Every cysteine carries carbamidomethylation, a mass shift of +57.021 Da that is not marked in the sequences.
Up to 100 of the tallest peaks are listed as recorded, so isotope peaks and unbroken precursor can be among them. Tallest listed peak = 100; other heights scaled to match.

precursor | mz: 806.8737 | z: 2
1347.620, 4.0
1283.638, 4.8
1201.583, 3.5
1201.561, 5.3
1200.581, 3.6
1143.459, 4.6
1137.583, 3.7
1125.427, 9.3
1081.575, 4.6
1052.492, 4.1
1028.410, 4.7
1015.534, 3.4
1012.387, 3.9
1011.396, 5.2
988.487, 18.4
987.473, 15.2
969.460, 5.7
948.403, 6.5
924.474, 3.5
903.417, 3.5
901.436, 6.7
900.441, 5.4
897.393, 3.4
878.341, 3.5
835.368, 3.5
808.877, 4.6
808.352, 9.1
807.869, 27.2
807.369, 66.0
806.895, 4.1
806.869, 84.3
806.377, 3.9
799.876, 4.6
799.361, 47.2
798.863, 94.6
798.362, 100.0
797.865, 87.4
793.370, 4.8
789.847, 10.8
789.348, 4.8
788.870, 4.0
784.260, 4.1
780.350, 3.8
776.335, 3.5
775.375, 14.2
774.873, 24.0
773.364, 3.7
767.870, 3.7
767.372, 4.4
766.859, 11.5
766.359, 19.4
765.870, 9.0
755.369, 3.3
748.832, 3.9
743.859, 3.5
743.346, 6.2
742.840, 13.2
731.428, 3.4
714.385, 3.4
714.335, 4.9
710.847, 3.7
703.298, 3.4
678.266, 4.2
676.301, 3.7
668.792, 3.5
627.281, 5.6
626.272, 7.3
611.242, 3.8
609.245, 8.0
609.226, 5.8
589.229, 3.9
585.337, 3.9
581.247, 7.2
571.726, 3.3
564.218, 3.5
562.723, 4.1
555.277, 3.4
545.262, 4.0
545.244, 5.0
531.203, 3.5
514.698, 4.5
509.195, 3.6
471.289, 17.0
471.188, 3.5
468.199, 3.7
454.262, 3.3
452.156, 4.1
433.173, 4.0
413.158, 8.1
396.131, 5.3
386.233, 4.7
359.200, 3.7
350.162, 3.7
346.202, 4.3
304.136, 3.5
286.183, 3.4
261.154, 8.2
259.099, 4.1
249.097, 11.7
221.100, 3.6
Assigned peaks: b2-NH3 249.097; y2 261.154; b3-NH3 396.131; b3 413.158; y4-NH3 454.262; y4 471.289; b4-H2O 509.195; b9^2 514.698; b10-H2O^2 562.723; b10^2 571.726; y5 585.337; b5-NH3 609.245; b11-H2O^2 611.242; b5 626.272; b5 isotope 627.281; y13-CH4SO^2 710.847; y6 714.385; y13^2 742.840; y13^2 isotope 743.346; precursor-CH4SO^2 774.873; precursor-CH4SO^2 isotope 775.375; precursor-H2O^2 797.865; precursor-NH3^2 798.362; precursor-NH3^2 isotope 798.863; precursor-NH3^2 2nd isotope 799.361; precursor^2 806.869; precursor^2 isotope 807.369; precursor^2 2nd isotope 807.869; b8-CH4SO 835.368; y8 900.441; y9-H2O 969.460; y9 987.473; b9-NH3 1011.396; b9 1028.410; b10-NH3 1125.427; y11 1200.581; y11 isotope 1201.583; y12 1347.620
Peptide: QHM[+15.9949]NVSGEENPLNK
Reliability: very strong
Precursor error: +1.1 ppm
Matched intensity: 70%
Protein match: Aminopeptidase B (Rnpep, Q8VCT3)
Protein's organism: Mus musculus
Measured neutral mass: 1611.733 Da

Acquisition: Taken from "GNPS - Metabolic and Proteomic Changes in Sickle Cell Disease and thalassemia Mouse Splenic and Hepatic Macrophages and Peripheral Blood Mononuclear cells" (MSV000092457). Origin (species): Mus musculus. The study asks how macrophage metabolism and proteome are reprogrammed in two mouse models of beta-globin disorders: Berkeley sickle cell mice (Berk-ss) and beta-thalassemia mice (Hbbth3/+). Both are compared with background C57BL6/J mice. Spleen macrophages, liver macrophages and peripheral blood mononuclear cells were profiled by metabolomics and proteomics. Sample conditions: material: spleen macrophages; health: beta-thalassemia; genotype: Hbbth3/+ (heterozygous beta1/beta2 globin deletion). Peptides were generated by digestion with trypsin. Instrument used: timsTOF Pro 2.